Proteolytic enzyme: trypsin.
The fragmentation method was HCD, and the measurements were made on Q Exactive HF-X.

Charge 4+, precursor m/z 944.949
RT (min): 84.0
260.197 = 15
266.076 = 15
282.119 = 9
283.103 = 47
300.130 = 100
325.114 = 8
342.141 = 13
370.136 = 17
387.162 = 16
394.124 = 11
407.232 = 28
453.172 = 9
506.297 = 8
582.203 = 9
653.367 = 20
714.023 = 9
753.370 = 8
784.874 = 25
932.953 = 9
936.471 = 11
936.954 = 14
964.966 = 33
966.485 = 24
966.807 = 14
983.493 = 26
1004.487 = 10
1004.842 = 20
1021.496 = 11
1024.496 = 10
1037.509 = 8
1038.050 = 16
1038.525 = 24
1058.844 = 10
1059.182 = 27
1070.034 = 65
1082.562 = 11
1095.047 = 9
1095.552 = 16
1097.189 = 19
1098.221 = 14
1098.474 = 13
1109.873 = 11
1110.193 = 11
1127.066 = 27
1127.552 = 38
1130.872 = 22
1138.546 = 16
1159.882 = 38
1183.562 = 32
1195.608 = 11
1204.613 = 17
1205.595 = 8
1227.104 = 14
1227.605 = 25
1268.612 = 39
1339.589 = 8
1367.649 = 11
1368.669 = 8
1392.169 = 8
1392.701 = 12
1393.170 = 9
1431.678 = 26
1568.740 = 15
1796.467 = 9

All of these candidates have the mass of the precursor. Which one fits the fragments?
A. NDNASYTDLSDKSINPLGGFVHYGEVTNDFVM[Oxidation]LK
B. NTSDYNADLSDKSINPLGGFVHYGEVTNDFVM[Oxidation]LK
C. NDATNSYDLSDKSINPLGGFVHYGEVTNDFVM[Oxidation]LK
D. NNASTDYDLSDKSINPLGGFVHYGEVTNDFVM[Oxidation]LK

D

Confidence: very strong
Fragment assignments: y2 = 260.20, b3-H2O = 282.12, b3-NH3 = 283.10, b3 = 300.13, b4-NH3 = 370.14, b4 = 387.16, int(DYD) = 394.12, y3 = 407.23, y4 = 506.30, y5 = 653.37, y13++ = 784.87, y16++ = 936.47, y17++ = 964.97, y8 = 983.49, y27+++ = 1004.49, y18++ = 1021.50, y28+++ = 1058.84, y28+++ isotope = 1059.18, y19++ = 1070.03, y9 = 1082.56, y20-CH4SO++ = 1095.05, y20-CH4SO++ isotope = 1095.55, y29+++ = 1097.19, y20++ = 1127.07, y30+++ = 1130.87, y31+++ = 1159.88, y32+++ = 1183.56, y11-CH4SO = 1204.61, y22++ = 1227.10, y22++ isotope = 1227.61, y11 = 1268.61, b25-NH3++ = 1339.59, y25++ = 1392.17, y12 = 1431.68, y13 = 1568.74